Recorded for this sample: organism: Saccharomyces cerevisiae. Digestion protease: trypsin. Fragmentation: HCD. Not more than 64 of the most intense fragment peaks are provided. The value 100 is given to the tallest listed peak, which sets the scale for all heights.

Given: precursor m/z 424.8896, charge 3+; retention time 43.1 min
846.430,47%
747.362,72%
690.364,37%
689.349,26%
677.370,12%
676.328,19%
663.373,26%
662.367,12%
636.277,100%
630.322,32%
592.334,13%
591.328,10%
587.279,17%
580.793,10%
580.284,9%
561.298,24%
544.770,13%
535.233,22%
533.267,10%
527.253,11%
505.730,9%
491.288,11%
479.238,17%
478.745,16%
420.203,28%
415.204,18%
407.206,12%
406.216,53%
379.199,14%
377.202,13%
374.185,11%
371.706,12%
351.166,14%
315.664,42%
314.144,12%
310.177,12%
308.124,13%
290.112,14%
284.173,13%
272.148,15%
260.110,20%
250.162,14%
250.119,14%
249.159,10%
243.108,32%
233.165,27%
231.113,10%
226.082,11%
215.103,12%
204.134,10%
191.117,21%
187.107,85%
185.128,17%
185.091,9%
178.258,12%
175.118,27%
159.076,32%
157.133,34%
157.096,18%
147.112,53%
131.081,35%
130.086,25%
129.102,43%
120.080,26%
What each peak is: 175.118 (y1), 561.298 (y4), 676.328 (y5), 747.362 (y6), 374.185 (y6^2+), 846.430 (y7), 544.770 (y9^2+), 580.284 (y10^2+), 185.128 (b2), 272.148 (y4-18^2+), 415.204 (y7-17^2+), 478.745 (y8-18^2+), 479.238 (y8-17^2+), 157.133 (a2), 314.144 (int(ANQ))
Peptide call: LANQVADEKER 99%
Modifications: none
Chemical formula: C52H89N17O20
Calculated mass: 1271.6470 Da
Matched intensity: 24%
Cleavage: one end was not made by the enzyme
Stretches of unproven order: N3-Q4, E8-E10